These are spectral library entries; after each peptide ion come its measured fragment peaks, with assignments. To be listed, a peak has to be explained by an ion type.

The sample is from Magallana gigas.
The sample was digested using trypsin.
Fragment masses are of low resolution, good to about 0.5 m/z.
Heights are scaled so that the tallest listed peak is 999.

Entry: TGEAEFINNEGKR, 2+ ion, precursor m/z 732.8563
288.21	71	b3+
360.39	120	y3+
470.22	126	b5-H2O+
488.27	169	b5+
589.45	625	y10++
603.39	235	y5+
604.28	64	y5+ isotope
607.36	52	a6+
617.26	164	b6-H2O+
635.38	140	b6+
645.02	159	y11-H2O++
654.05	251	y11++
682.60	172	y12++
699.46	84	y6-H2O+
700.44	270	y6-NH3+
701.54	114	y6-NH3+ isotope
717.40	819	y6+
718.39	307	y6+ isotope
724.11	999	precursor-H2O++
748.49	60	b7+
813.53	94	y7-NH3+
830.49	676	y7+
831.48	226	y7+ isotope
845.46	91	b8-NH3+
960.46	79	y8-NH3+
977.53	884	y8+
978.52	410	y8+ isotope
1089.49	84	y9-NH3+
1090.53	51	y9-NH3+ isotope
1106.54	293	y9+
1107.64	137	y9+ isotope
1177.59	93	y10+
1290.56	70	b12+
ID confidence: almost certain, 99%

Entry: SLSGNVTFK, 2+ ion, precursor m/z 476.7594
173.14	143	a2+
201.10	142	b2+
288.27	22	b3+
376.80	32	y7++
395.30	22	y3+
459.14	62	b5+
467.81	999	precursor-H2O++
541.21	23	b6-NH3+
558.30	34	b6+
559.27	16	b6+ isotope
665.31	55	y6+
752.37	791	y7+
753.32	42	y7+ isotope
ID confidence: almost certain, 99%

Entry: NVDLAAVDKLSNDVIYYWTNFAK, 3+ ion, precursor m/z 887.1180
479.28	221	y4+
580.36	191	y5+
678.73	450	b13++
710.58	145	y11++
719.00	156	b14-H2O++
728.12	700	b14++
766.42	626	y6+
784.65	686	b15++
866.23	723	b16++
929.45	628	y7+
930.44	468	y7+ isotope
938.64	118	b17-H2O++
947.67	485	b17++
1039.48	114	b10+
1040.67	299	b18++
1082.16	162	b19-H2O++
1091.30	590	b19++
1092.42	999	y8+
1093.44	462	y8+ isotope
1205.59	454	y9+
1206.56	252	y9+ isotope
1221.86	265	b21++
1223.90	254	y21++
1257.35	307	b22++
1454.82	120	b14+
ID confidence: almost certain, 99%

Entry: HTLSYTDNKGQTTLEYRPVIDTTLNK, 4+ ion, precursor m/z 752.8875
576.44	127	y5+
660.67	505	y11++
731.44	999	y19+++
800.45	210	b7-H2O+
801.51	113	b7-H2O+ isotope
832.13	186	y14++
882.77	209	y15++
914.44	68	b8-H2O+
924.34	589	y24+++
975.30	729	y17++
1000.57	71	y9+
ID confidence: almost certain, 99%

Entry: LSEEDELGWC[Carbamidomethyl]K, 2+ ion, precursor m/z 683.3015
307.22	189	y2+
459.26	85	b4+
493.28	196	y3+
550.24	734	y4+
551.23	170	y4+ isotope
583.36	220	y9++
626.98	180	y10++
663.26	375	y5+
664.38	168	y5+ isotope
674.53	999	precursor-H2O++
703.19	92	b6+
792.38	208	y6+
798.34	91	b7-H2O+
816.43	170	b7+
873.42	110	b8+
907.43	391	y7+
908.44	145	y7+ isotope
1036.41	261	y8+
1037.40	165	y8+ isotope
1059.42	163	b9+
1165.46	213	y9+
1166.48	138	y9+ isotope
1252.52	79	y10+
ID confidence: almost certain, 99%